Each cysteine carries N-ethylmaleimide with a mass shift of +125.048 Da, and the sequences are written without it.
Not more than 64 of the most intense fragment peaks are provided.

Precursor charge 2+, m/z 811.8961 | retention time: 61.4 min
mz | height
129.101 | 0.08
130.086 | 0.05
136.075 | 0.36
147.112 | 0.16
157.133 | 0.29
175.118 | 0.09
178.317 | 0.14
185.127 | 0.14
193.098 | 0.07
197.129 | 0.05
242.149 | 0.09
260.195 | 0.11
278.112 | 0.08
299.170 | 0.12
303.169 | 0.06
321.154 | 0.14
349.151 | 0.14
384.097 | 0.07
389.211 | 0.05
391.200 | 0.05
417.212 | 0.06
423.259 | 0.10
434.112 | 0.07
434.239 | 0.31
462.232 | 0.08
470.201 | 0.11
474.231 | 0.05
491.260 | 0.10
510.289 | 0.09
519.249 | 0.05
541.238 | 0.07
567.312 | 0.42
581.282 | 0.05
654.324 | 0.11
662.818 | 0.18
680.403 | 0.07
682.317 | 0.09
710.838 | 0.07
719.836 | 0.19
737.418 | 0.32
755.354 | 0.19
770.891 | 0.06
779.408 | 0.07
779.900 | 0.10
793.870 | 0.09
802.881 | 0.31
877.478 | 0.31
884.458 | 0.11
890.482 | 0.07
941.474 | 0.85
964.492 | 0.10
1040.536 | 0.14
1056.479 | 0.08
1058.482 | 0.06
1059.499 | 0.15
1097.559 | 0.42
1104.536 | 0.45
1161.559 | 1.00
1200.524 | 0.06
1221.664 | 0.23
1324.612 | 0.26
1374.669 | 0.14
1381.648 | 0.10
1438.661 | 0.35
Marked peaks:
1161.559  y11
941.474  y9
1104.536  y10
1097.559  y11-CH4SO
567.312  y5
136.075  imm Y
1438.661  y14
737.418  y7
877.478  y9-CH4SO
434.239  a5
802.881  p-H2O++
157.133  a2
1324.612  y12
755.354  y15++
719.836  y14++
662.818  y12++
147.112  y1
349.151  internal-AGGY
1040.536  y10-CH4SO
1374.669  y14-CH4SO
185.127  b2
299.170  b4
654.324  a7
260.195  y2
884.458  y8
491.260  a6
423.259  y3
1381.648  y13
779.900  p-CH4SO++
242.149  b3
510.289  y4
682.317  b7
462.232  b5
1056.479  b11
129.101  y1-H2O
278.112  internal-GGY
710.838  y14-H2O++
680.403  y6
1200.524  b13
581.282  y11++
519.249  b6
130.086  y1-NH3
Likeliest peptide: LAGGYGYGM[Oxidation]GIGSYLK, 99%
PTMs: oxidation on M9
Molecular formula: C74H111N17O22S
Monoisotopic mass: 1621.7810 Da
Neutral mass: 1621.778 Da
Residues whose order the peaks leave open: none

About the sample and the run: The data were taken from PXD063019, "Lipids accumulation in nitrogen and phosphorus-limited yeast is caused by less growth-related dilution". The study covers Yarrowia lipolytica and Rhodotorula toruloides. Recorded for this sample: strain: IFO0880; material: cells; method: label-free data-dependent acquisition, Orbitrap Fusion Lumos. Protease: trypsin. Fragmentation method: HCD.